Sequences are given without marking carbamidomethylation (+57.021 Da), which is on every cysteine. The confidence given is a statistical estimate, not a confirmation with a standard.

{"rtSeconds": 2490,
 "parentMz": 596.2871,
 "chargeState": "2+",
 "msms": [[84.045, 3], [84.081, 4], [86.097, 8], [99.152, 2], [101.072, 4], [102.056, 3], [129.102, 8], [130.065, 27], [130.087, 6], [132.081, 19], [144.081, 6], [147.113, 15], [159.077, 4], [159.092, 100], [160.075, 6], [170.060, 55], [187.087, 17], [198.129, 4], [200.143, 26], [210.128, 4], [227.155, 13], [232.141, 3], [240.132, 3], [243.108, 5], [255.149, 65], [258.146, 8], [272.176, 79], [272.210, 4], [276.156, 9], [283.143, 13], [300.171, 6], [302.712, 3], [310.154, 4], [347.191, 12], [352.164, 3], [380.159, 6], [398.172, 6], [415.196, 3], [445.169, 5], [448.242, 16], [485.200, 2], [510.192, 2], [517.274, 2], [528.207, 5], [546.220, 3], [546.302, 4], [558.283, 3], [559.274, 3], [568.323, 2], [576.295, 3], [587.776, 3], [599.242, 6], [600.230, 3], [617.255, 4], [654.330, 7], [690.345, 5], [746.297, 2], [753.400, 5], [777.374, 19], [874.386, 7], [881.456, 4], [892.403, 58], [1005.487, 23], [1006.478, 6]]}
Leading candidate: WLDSNQTAEK [high, 99%]
Mods: none
Precursor error: +2.4 ppm
Matched intensity: 55%
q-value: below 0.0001
Organism: Caenorhabditis elegans
Interpreted peaks:
ion	m/z
Imm-W	159.092
a2	272.176
y8	892.403
y9	1005.487
y7	777.374
y4	448.242
y1	147.113
y3	347.191
y2	276.156
Imm-L/I	86.097
y2-H2O	258.146
y1-H2O	129.102
y8-H2O	874.386
y1-NH3	130.087
b2	300.171
b5-NH3	599.242
y6	690.345
int(NQ)	243.108
int(DSNQ)	445.169
Imm-K-NH3	84.081
Imm-Q	101.072
y5	576.295
precursor-NH3++	587.776
y5-NH3	559.274
b3	415.196
Imm-E-H2O	84.045
Imm-E	102.056
y5-H2O	558.283
Probable second peptide in the scan: TPIQVHGVEGR/2 at m/z 596.83, with y2 232.141, y5 517.274, y6 654.330, y7 753.400, y8 881.456

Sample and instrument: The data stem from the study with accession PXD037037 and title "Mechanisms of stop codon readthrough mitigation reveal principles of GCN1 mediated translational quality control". The study covers Caenorhabditis elegans and Homo sapiens. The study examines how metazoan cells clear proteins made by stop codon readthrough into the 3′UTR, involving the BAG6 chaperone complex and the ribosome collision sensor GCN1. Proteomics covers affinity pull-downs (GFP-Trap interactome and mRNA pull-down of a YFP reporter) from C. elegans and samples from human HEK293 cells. The sample was digested using trypsin. Instrument: Q Exactive HF, HCD.